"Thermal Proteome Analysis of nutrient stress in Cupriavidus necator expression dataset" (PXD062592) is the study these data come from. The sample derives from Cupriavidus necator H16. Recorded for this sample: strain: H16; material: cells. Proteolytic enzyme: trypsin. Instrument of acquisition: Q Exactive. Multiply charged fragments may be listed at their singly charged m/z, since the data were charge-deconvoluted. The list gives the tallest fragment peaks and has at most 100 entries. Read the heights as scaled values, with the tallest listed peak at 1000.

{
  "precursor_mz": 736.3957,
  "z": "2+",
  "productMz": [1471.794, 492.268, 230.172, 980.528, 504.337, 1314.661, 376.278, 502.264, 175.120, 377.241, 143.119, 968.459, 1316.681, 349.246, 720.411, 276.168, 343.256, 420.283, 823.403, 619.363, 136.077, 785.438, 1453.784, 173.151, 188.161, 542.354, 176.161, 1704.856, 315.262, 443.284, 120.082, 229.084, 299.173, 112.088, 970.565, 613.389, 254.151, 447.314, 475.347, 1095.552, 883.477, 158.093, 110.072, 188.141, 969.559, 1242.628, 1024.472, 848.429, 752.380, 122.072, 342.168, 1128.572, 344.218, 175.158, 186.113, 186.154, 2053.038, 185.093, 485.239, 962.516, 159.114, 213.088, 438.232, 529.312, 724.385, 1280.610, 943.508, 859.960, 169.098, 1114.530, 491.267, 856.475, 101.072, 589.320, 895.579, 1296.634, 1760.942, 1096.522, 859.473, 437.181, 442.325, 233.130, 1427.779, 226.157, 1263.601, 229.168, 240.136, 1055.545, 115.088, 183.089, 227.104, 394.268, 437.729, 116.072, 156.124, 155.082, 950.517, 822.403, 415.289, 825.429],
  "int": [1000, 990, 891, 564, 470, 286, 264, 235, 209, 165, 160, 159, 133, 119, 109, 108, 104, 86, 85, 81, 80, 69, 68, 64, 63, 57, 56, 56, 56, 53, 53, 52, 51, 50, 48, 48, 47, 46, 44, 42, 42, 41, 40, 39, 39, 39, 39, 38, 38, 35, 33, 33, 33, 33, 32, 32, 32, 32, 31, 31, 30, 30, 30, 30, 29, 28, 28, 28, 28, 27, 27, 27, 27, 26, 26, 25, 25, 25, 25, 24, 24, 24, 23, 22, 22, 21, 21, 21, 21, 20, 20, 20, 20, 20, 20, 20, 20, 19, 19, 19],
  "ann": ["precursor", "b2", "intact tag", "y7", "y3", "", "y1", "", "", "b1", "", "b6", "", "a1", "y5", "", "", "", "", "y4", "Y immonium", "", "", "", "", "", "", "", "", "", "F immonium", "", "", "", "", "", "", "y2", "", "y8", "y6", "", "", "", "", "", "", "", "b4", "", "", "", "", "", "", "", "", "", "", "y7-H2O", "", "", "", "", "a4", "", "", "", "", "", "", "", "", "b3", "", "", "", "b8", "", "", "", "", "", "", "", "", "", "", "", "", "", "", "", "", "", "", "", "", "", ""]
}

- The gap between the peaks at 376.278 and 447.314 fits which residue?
  The step is 71.036; alanine (A) has residue mass 71.037 and matches it.

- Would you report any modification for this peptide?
  Yes; a TMT 6/10/11-plex tag on the N-terminus and a TMT 6/10/11-plex tag on K9.

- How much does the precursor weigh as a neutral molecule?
  1470.777 Da, i.e. (m/z − 1.00728) × 2.

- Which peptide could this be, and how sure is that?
  [TMT6plex]-FDPYTDGAK[TMT6plex]
Estimated probability: 0.98

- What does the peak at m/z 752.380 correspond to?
  m/z 752.380 is labelled b4, which refers to the first 4 residues (FDPY), charge 1+.